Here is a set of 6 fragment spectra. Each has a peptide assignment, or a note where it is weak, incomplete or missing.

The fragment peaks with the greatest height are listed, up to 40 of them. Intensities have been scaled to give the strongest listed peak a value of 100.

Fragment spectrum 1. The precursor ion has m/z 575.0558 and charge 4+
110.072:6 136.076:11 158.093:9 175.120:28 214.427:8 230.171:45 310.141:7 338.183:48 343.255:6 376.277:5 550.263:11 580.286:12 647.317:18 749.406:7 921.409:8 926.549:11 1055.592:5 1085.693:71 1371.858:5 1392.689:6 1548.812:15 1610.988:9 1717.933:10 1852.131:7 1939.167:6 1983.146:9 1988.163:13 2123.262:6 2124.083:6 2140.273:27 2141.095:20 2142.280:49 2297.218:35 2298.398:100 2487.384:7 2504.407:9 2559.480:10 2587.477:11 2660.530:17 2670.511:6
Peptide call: [+229.1629]-IFGSN[+0.9840]K[+229.1629]NRPEDYQGGR (prob. 75%)
Peak labels: [(230.171, "cleaved tag"), (2297.218, "precursor"), (175.120, "y1"), (1548.812, "y11"), (580.286, "y5"), (136.076, "immonium Y"), (1717.933, "b11"), (158.093, "y1-17"), (921.409, "y8"), (749.406, "b5"), (343.255, "b1")]

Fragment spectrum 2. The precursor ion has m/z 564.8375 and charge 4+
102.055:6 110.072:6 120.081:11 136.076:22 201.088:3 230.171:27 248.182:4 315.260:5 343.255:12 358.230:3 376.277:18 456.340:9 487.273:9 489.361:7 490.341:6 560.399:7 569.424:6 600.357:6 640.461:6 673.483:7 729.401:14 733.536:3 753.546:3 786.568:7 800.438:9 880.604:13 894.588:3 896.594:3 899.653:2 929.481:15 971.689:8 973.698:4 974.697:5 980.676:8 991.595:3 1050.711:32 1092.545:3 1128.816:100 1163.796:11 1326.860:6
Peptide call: [+229.1629]-QELEAEYLAVFK[+229.1629]K[+229.1629] as its M+1 isotope (prob. 99%)
Peak labels: [(1050.711, "y5"), (230.171, "cleaved tag"), (136.076, "immonium Y"), (376.277, "y1"), (929.481, "b6"), (729.401, "b4"), (880.604, "y3"), (1163.796, "y6"), (120.081, "immonium F"), (487.273, "b2"), (800.438, "b5"), (600.357, "b3"), (490.341, "y4^2"), (1326.860, "y7"), (102.055, "immonium E"), (733.536, "y2"), (1092.545, "b7"), (201.088, "int EA"), (358.230, "b1")]

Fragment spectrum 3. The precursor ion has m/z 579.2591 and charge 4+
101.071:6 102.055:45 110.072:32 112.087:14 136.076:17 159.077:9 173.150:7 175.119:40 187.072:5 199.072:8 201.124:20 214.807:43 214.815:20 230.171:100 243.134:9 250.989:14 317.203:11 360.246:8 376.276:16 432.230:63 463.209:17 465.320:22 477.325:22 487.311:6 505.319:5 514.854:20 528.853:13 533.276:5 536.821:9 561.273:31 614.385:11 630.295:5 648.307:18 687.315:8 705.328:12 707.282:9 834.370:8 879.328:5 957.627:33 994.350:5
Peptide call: [+229.1629]-SDESGEEK[+229.1629]N[+0.9840]GDEDC[+57.0215]QR (prob. 90%)
Peak labels: [(230.171, "cleaved tag"), (432.230, "b2"), (102.055, "immonium E"), (175.119, "y1"), (561.273, "b3"), (648.307, "b4"), (463.209, "y3"), (112.087, "immonium R-17"), (705.328, "b5"), (317.203, "b1"), (707.282, "y5"), (687.315, "b5-18"), (834.370, "b6"), (101.071, "immonium Q"), (994.350, "y8"), (533.276, "a3"), (879.328, "y7"), (630.295, "b4-18")]

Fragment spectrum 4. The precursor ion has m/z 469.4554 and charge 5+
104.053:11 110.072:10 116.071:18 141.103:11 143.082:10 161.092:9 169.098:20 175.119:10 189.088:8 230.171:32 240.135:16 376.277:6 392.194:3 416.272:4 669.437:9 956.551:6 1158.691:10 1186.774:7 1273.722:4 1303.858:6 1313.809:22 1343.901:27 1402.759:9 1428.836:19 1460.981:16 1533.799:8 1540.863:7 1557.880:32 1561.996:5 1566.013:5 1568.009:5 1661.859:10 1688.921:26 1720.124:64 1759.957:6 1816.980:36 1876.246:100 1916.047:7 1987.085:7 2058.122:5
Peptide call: STPAAVGAMEDK[+229.1629]SAEHK[+229.1629]R (prob. 99%)
Peak labels: [(1816.980, "y12"), (1557.880, "y9"), (230.171, "cleaved tag"), (1688.921, "y10"), (1313.809, "y7"), (1428.836, "y8"), (240.135, "int PAA"), (104.053, "immonium M"), (110.072, "immonium H"), (175.119, "y1"), (669.437, "y3"), (161.092, "a2"), (189.088, "b2"), (1987.085, "y14"), (1916.047, "y13"), (1540.863, "y9-17"), (1759.957, "y11"), (956.551, "y6"), (2058.122, "y15")]

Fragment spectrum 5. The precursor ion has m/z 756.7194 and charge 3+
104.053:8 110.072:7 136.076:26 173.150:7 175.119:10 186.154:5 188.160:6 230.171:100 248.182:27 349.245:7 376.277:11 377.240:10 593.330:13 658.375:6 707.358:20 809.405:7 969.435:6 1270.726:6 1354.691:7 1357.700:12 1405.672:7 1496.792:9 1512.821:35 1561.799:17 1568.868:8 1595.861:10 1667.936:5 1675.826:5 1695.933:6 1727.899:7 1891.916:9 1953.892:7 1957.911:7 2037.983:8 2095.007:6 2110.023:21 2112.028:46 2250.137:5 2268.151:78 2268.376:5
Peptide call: [+229.1629]-FSGADK[+229.1629]SFC[+57.0215]SEGC[+57.0215]K[+229.1629] as its M+1 isotope (prob. 90%)
Peak labels: [(230.171, "cleaved tag"), (707.358, "b5"), (593.330, "y3"), (376.277, "y1"), (377.240, "b1"), (809.405, "y5"), (349.245, "a1"), (969.435, "y6"), (1675.826, "y10")]

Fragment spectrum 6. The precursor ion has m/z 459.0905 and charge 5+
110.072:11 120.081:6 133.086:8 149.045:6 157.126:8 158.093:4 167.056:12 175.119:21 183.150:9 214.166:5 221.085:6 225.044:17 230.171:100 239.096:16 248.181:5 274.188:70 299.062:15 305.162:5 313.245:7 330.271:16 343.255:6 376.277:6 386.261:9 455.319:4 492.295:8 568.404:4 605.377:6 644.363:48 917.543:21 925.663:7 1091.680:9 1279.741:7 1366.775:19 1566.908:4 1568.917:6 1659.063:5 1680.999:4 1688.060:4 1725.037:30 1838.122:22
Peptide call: [+229.1629]-KPLK[+229.1629]SGMK[+229.1629]ELAVFR (prob. 55%); K[+229.1629]PLK[+229.1629]SGMK[+229.1629]ELAVFR (prob. 40%)
The site of the modification is ambiguous.
Peak labels, assuming the first: [(230.171, "cleaved tag"), (175.119, "y1"), (1366.775, "y10"), (330.271, "a1"), (1091.680, "y7"), (492.295, "y4"), (925.663, "b4"), (1279.741, "y9"), (605.377, "y5"), (120.081, "immonium F"), (305.162, "y2-17"), (455.319, "b2"), (158.093, "y1-17"), (568.404, "b3")]

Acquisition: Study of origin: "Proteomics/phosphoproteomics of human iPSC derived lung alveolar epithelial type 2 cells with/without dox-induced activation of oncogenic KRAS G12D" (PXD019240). Sample: Homo sapiens. Cleavage enzyme: trypsin. Instrument = Q Exactive HF-X. Multiply charged fragments may be listed at their singly charged m/z, since the data were charge-deconvoluted.